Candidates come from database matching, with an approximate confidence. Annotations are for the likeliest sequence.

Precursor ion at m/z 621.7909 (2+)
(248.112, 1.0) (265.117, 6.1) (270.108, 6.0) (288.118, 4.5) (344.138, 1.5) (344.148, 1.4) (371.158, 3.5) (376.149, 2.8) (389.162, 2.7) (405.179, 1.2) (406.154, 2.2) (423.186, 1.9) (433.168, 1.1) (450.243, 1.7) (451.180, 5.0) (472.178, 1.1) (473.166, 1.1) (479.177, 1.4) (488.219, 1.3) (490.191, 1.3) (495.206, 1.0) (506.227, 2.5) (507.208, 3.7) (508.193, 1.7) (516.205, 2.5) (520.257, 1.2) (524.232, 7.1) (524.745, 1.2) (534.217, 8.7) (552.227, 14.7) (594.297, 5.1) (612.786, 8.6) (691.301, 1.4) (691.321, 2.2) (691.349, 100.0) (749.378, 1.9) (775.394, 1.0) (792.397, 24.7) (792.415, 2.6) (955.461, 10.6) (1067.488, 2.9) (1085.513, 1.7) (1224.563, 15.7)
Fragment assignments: y3+ at 450.243, y5+ at 594.297, y6+ at 691.349, y7+ at 792.397, y8+ at 955.461, b3+ at 288.118, b4+ at 451.180, b5+ at 552.227, b3-H2O+ at 270.108, b4-H2O+ at 433.168, b5-H2O+ at 534.217, a4+ at 423.186, a5+ at 524.232, prec-H2O++ at 612.786, int(YT) at 265.117, int(TEYT) at 495.206
Possible peptides:
* GTEYTPGSFQR (99%)
Modified residues: none
Molecular formula: C54H79N15O19
Protein: Glycosyl transferase family 2 (Amuc_2081, B2UPB9)
Residues: 134-144

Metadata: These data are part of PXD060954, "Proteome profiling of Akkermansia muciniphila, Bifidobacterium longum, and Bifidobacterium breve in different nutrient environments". Organism of origin: Akkermansia muciniphila ATCC BAA-835. The sample: strain: ATCC BAA-835; treatment: monoculture; medium: BHI base medium; material: cell pellet; time: 24 h. Digestion of the proteins employed trypsin. The instrument in this experiment was timsTOF Pro.